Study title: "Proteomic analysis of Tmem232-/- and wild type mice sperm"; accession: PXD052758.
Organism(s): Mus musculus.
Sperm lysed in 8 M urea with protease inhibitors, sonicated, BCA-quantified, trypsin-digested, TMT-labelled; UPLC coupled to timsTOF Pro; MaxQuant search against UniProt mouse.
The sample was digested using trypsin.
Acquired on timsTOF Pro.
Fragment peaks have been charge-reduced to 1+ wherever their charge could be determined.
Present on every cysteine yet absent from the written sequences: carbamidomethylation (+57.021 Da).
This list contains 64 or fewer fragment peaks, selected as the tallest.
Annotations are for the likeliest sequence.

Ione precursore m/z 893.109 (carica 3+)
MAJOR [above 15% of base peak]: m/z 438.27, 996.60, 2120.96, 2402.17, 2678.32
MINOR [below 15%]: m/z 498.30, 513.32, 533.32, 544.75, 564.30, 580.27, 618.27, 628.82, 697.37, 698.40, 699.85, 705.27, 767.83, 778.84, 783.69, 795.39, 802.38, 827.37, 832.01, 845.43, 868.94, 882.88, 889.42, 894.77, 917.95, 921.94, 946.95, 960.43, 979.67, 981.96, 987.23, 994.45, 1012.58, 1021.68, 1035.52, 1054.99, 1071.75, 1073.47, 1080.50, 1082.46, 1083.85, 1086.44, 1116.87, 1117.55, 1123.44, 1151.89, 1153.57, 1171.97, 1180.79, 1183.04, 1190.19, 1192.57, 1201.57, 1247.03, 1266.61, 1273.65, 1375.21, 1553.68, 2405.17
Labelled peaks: 1012.58 y9 | 981.96 y16 2+ | 2120.96 y18 +GT | 1117.55 y19 2+ +I | 2402.17 y21 +PA | 1201.57 y21 2+ | 946.95 b16 2+ | 1192.57 y21-H2O 2+ | 698.40 b7-NH3 | 580.27 b10-NH3 2+ | 767.83 b13-H2O 2+
Sequence: FKPAIGTWDCDTCLVQNKPEAVK
ID confidence: 90%
Mods: only the fixed ones; Explained intensity: 21%; Taxon: Mus musculus; Neutral mass: 2676.305 Da